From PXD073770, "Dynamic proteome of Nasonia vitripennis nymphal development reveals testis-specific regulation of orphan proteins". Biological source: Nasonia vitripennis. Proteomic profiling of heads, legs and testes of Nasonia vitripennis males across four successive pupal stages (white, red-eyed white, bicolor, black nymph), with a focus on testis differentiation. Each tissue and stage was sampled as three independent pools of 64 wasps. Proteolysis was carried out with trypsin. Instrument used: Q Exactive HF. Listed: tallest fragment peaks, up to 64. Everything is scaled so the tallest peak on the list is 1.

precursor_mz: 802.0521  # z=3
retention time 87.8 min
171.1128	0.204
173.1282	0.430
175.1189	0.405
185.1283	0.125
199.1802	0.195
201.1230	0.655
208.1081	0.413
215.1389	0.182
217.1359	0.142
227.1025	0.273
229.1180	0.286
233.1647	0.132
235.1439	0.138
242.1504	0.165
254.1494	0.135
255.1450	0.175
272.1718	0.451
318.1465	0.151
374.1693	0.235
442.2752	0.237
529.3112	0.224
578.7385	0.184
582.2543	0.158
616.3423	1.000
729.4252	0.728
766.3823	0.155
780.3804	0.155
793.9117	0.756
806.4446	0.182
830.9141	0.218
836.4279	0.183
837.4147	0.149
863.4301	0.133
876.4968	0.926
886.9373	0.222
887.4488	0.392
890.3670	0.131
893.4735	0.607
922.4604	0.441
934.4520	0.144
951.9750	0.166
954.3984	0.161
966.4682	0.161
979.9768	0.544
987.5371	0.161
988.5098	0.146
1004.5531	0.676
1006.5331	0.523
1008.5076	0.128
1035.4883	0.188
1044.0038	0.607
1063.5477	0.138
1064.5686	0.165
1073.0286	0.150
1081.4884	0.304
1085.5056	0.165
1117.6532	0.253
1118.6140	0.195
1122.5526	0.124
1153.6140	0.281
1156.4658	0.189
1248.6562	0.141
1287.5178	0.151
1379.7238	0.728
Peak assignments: -
Ranking: no peptide assigned